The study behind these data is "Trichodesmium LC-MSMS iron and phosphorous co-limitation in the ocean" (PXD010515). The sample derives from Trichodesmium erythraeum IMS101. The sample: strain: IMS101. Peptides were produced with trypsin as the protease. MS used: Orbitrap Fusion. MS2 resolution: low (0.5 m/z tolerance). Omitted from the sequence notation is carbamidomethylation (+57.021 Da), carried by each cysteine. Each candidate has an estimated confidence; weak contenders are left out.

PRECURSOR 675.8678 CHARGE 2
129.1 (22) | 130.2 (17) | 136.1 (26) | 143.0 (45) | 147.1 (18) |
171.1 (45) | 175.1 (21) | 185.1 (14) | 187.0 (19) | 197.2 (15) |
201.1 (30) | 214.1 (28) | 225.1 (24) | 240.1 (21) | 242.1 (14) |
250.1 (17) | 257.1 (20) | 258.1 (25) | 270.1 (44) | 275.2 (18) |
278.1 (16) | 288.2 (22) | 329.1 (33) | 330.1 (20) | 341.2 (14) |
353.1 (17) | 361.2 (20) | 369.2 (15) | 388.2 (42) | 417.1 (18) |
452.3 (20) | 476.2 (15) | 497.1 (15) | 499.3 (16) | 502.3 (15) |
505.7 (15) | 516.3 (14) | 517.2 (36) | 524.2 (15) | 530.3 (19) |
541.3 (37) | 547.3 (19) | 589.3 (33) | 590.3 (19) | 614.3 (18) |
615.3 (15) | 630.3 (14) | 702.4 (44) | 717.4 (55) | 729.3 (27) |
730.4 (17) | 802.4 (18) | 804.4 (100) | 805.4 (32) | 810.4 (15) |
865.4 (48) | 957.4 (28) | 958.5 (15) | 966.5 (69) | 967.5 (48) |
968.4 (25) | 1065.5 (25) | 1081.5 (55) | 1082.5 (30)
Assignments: 129.1 y1-H2O; 136.1 imm. Y; 143.0 a2; 147.1 y1; 171.1 b2; 242.1 a3; 257.1 y2-H2O; 258.1 y2-NH3; 270.1 b3; 275.2 y2; 388.2 y3; 499.3 y4-H2O; 517.2 y4; 530.3 b5-NH3; 541.3 y9++; 547.3 b5; 630.3 y5; 717.4 y6; 804.4 y7; 805.4 y7 iso1; 967.5 y8; 968.4 y8 iso1; 1081.5 y9; 1082.5 y9 iso1
Top candidate: GLVNYSSIELQK, 99%
Calculated monoisotopic mass: 1349.7191 Da
Precursor error: +1.5 ppm
Cleavages seen: 10 of 11
Species: Trichodesmium erythraeum
Stretches of unproven order: G1-L2